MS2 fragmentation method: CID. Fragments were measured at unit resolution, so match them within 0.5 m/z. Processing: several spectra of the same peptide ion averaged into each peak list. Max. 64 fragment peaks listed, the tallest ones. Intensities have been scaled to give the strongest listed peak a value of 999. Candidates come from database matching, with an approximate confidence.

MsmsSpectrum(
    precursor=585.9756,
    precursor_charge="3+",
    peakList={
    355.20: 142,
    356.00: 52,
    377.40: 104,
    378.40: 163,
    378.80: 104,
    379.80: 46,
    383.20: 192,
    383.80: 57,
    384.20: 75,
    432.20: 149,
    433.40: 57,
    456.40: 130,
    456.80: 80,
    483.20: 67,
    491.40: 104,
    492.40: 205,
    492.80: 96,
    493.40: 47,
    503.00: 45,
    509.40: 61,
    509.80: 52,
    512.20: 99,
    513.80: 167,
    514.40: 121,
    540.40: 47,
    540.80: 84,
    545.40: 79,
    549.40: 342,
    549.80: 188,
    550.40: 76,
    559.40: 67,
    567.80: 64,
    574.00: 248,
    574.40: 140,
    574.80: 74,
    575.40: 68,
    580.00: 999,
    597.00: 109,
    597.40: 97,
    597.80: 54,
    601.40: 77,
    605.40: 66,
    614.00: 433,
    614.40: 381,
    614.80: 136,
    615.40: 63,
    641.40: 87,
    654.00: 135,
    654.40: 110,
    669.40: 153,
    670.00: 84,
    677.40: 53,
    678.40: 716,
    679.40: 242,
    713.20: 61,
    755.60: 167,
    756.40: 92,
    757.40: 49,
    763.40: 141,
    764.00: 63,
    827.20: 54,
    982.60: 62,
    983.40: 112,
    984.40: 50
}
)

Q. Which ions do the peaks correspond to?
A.
mz,ion
432.20,y4
545.40,y5 +L
755.60,y7 +PL
378.40,y7 2+
456.40,y8 2+ +R
513.80,y9 2+ +D
549.40,y10 2+ +A
614.00,y11 2+ +E
678.40,y12 2+ +E
763.40,y14 2+ +GL
383.20,b4-H2O
512.20,b5-H2O
983.40,b9-H2O
492.40,b9-H2O 2+
597.40,b11-H2O 2+
654.00,b12-H2O 2+
641.40,y6-NH3 or b6-H2O
580.00,prec-H2O 3+
433.40,y4 13C
756.40,y7 13C
984.40,b9-H2O 13C

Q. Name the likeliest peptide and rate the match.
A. ETGLEEADRPLLGEVK
Probability: 99%
Other contenders: n/a

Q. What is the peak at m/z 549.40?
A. m/z 549.40 is assigned as y10 2+, that is, the last 10 residues (ADRPLLGEVK), charge 2+.

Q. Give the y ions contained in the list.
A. y4, y5, y7, y8, y9, y10, y11, y12 and y14.